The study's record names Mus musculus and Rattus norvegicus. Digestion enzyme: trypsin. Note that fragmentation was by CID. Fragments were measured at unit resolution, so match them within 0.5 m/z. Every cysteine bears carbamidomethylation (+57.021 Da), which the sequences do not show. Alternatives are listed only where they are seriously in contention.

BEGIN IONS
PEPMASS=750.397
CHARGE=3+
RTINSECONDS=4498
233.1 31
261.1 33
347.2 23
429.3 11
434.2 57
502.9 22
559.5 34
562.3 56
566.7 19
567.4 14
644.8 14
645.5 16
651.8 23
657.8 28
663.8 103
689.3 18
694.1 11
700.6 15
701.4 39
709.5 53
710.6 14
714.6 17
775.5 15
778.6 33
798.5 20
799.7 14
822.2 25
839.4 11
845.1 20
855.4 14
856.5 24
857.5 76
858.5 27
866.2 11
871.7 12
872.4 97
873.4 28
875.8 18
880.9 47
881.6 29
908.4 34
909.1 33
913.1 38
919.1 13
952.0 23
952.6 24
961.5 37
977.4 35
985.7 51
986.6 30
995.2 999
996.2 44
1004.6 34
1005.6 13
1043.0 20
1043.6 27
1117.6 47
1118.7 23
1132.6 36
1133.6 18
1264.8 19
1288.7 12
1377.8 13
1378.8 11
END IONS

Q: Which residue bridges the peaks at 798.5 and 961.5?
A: The match is tyrosine (Y): gap 163.0, residue mass 163.1.

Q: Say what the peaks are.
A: 347.2 [y3 +SLK] | 434.2 [y4 +S] | 562.3 [y6 +GA] | 709.5 [y7 +M(+15.99)] | 872.4 [y8 +Y] | 1132.6 [y10 +FL] | 880.9 [y16++] | 995.2 [y18++ +PM] | 261.1 [b2 +FI] | 798.5 [b7] | 961.5 [b8 +Y] | 1117.6 [b10 +GV] | 559.5 [b10++] | 1377.8 [b12 +FL] | 952.0 [b17++] | 233.1 [a2] | 710.6 [y7 M+1] | 873.4 [y8 M+1] | 1118.7 [b10 M+1] | 1133.6 [y10 M+1] | 1378.8 [b12 M+1]

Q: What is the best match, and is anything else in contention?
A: FIPMPVLYGVFLYM(+15.99)GASSLK (prob. 99%)

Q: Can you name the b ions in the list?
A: b2, b7, b8, b10, b12 and b17.

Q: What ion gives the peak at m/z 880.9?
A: Ion y16++ is the peak at m/z 880.9: the last 16 residues (PVLYGVFLYMGASSLK), charge 2+.